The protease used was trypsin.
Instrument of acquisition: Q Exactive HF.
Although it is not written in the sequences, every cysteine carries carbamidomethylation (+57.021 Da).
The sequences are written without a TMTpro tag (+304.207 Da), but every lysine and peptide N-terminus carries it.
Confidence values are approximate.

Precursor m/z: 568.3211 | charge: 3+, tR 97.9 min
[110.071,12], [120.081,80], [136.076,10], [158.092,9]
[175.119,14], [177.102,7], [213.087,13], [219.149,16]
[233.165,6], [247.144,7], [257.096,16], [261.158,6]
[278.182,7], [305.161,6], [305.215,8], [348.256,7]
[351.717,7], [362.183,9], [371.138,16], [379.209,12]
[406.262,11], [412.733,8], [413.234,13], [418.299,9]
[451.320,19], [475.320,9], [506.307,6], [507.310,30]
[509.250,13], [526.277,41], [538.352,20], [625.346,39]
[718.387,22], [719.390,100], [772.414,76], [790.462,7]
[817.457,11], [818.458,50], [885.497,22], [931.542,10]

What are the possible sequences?
TTPDVIFVFGFR
Estimated probability: 99%

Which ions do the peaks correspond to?
120.081 is Imm-F, 158.092 is y1-17, 175.119 is y1, 213.087 is int(PD), 219.149 is int(FV-28), 233.165 is int(IF-28), 247.144 is int(FV), 261.158 is int(IF), 305.161 is y2-17, 305.215 is intact tag, 362.183 is y3-17, 379.209 is y3, 406.262 is b1, 507.310 is b2, 509.250 is y4-17, 526.277 is y4, 625.346 is y5, 719.390 is b4, 772.414 is y6, 790.462 is a5, 818.458 is b5, 885.497 is y7, 931.542 is b6

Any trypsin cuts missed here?
There are none.

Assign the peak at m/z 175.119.
Ion: y1. m/z: 175.119. Corresponds to the last residue (R), charge 1+.